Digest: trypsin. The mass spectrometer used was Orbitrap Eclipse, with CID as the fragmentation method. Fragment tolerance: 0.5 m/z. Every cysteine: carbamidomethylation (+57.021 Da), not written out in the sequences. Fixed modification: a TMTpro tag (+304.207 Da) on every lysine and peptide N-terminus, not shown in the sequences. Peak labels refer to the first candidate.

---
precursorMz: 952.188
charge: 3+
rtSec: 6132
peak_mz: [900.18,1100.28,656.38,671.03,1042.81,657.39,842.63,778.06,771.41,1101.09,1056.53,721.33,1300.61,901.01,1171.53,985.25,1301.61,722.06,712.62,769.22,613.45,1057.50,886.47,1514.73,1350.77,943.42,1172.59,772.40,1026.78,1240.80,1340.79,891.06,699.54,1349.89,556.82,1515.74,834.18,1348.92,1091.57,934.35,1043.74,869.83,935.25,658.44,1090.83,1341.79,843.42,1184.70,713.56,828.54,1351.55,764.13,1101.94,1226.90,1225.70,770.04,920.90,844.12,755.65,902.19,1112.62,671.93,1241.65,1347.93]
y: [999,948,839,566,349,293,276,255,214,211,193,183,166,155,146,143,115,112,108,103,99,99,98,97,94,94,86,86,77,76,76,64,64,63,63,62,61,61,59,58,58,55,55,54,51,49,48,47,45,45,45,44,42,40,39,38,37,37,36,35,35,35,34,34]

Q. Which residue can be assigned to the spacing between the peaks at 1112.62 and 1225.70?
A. gap=113.08; residue=leucine or isoleucine (L/I); residue mass=113.08

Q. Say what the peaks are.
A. y(6) (656.38), y(7) (771.41), y(8) (886.47), y(9) (943.42), y(10) (1056.53), y(11) (1171.53), y(12) (1300.61), y(14) (1514.73), b(8) (1112.62), b(8)(2+) (556.82), b(9) (1225.70), b(9)(2+) (613.45), b(10) (1340.79), b(10)(2+) (671.03), b(11)(2+) (721.33), b(12)(2+) (778.06), b(13)(2+) (842.63), b(14)(2+) (900.18), b(16)(2+) (985.25), b(17)(2+) (1042.81), b(18)(2+) (1100.28), b(21)(2+) (1240.80), b(12)-18(2+) (769.22), y(6) iso1 (657.39), y(7) iso1 (772.40), y(10) iso1 (1057.50), y(11) iso1 (1172.59), y(12) iso1 (1301.61), b(10) iso1 (1341.79), y(14) iso1 (1515.74)

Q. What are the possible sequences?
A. LRPSPGSLLDTIEDLGDDPALSLR, near certain

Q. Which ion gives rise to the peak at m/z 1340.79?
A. The signal at m/z 1340.79 is annotated b(10): the first 10 residues (LRPSPGSLLD), charge 1+.

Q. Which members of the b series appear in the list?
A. b8, b9, b10, b11, b12, b13, b14, b16, b17, b18 and b21.